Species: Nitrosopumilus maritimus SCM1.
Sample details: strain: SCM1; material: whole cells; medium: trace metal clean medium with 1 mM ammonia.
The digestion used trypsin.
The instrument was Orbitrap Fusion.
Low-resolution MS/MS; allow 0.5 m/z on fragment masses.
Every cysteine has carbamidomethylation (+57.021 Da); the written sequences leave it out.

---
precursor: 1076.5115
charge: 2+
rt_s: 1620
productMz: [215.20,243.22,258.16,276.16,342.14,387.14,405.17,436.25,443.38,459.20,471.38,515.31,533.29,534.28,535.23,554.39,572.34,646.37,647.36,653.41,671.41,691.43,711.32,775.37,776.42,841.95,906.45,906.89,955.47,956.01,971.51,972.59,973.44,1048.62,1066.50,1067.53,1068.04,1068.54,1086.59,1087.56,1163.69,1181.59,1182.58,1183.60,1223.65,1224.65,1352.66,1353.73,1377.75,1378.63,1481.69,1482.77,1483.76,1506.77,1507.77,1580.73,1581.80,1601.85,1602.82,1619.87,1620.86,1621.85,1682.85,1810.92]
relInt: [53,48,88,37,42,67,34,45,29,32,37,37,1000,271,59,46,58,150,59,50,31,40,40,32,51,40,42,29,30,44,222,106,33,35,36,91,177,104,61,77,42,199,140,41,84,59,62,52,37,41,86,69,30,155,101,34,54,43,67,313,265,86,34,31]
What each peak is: 276.16 -> y2 +EK; 436.25 -> y3 +C; 533.29 -> y4 +P; 646.37 -> y5 +I; 775.37 -> y6 +E; 971.51 -> y8 +PV; 1086.59 -> y9 +D; 1223.65 -> y10 +H; 1352.66 -> y11 +E; 1481.69 -> y12 +E; 1580.73 -> y13 +V; 1810.92 -> y15 +ET; 955.47 -> y16²⁺ +V; 243.22 -> b2 +EI; 342.14 -> b3 +V; 471.38 -> b4 +E; 572.34 -> b5 +T; 671.41 -> b6 +V; 1066.50 -> b9 +EEH; 1181.59 -> b10 +D; 1377.75 -> b12 +PV; 1506.77 -> b13 +E; 1619.87 -> b14 +I; 258.16 -> y2-H2O; 515.31 -> y4-H2O; 554.39 -> b5-H2O; 653.41 -> b6-H2O; 1048.62 -> b9-H2O; 1163.69 -> b10-H2O; 1601.85 -> b14-H2O; 1602.82 -> b14-NH3; 215.20 -> a2; 443.38 -> a4; 1067.53 -> precursor-H2O²⁺; 534.28 -> y4 iso1; 647.36 -> y5 iso1; 972.59 -> y8 iso1; 1182.58 -> b10 iso1; 1224.65 -> y10 iso1; 1353.73 -> y11 iso1; 1482.77 -> y12 iso1; 1507.77 -> b13 iso1; 1620.86 -> b14 iso1
First choice: EIVETVEEHDPVEIPCEK, 99%
Modifications: only the fixed ones | Formula: C92H146N22O35S | Calculated monoisotopic mass: 2151.0042 Da | Error: +2.0 ppm | Matched intensity: 80% | Cleavages seen: 14 of 17 | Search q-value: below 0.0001 | Protein match: DNA-directed RNA polymerase subunit Rpo6 (rpo6, A9A2B7) | Organism: Nitrosopumilus maritimus | Neutral mass: 2151.008 Da | Order not fixed by the main ion series: E1-I2, P11-V12, E17-K18